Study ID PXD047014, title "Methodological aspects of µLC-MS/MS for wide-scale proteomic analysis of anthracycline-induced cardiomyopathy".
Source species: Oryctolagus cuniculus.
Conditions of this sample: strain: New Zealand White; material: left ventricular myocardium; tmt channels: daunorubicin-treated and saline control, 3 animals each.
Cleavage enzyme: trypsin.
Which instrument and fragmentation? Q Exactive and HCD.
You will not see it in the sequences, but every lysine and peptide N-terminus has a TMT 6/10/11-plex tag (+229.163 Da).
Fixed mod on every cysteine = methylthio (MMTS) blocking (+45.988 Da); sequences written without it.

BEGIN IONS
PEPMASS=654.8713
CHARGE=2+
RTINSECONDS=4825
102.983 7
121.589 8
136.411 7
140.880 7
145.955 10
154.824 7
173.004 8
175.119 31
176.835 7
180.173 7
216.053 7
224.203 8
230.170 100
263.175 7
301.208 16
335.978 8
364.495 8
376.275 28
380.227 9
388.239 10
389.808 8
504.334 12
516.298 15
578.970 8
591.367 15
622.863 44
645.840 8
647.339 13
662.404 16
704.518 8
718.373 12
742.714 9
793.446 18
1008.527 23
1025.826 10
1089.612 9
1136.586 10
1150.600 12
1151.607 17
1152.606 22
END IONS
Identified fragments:
- y1+, 376.275
- y2+, 504.334
- y3+, 591.367
- y4+, 662.404
- y5+, 793.446
- y7+, 1008.527
- b1+, 301.208
- b2+, 388.239
- b3+, 516.298
- b4+, 647.339
- b5+, 718.373
- tag ion, 230.170
Peptide matches:
  ASQMASQK (confidence 0.99)
Calculated mass: 1307.7273 Da | Precursor error: +0.6 ppm | Intensity explained: 47% | Cleavages seen: 7 of 7 | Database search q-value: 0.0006 | Source protein: Nebulette (NEBL, A0A5F9D632) | Species: Oryctolagus cuniculus | Precursor neutral mass: 1307.728 Da | Stretches of unproven order: none